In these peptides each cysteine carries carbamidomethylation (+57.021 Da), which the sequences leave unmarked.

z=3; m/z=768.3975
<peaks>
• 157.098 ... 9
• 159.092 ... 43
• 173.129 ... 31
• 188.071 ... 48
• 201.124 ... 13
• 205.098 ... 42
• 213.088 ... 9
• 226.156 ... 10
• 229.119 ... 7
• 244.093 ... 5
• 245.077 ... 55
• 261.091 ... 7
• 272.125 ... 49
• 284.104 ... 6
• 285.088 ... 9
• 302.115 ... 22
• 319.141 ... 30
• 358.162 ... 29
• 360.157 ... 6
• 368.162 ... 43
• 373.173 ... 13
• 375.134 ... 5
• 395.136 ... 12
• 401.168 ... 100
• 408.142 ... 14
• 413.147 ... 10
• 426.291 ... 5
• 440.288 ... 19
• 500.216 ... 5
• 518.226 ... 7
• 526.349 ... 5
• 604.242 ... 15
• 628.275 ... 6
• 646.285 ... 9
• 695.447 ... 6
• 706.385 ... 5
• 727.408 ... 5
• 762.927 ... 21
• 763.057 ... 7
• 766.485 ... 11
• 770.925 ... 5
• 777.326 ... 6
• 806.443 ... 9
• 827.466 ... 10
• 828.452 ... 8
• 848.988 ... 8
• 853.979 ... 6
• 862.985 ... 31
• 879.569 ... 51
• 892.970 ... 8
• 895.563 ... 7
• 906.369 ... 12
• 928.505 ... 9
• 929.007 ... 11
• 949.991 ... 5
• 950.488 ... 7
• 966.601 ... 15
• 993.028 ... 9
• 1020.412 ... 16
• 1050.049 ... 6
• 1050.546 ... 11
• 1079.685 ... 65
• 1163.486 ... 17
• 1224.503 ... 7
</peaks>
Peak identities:
ion	m/z
b10	1079.685
imm W	159.092
y1	205.098
a2	173.129
b17(2+)	862.985
y2	319.141
y2-NH3	302.115
b9	966.601
b2	201.124
b18(2+) 13C	929.007
b20(2+) 13C	1050.546
b16(2+)	827.466
b19(2+)	993.028
b18(2+)	928.505
int PDFGT	518.226
b8	895.563
y11	1224.503
b20(2+)	1050.049
b17-H2O(2+)	853.979
int PDF	360.157
int PKLDKI	695.447
int MEN	375.134
Peptide matches:
- SLPKLDKIAIPDFGTGAMENW - 90%
Modifications: none | Calculated monoisotopic mass: 2302.1668 Da | Error: +1.7 ppm | Explained intensity: 36% | From protein: Glutamyl aminopeptidase (ENPEP, Q07075) | Position in protein: 342-362 | Species: Homo sapiens

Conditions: Derived from Homo sapiens. Proteins were digested with chymotrypsin. MS/MS fragmentation: HCD.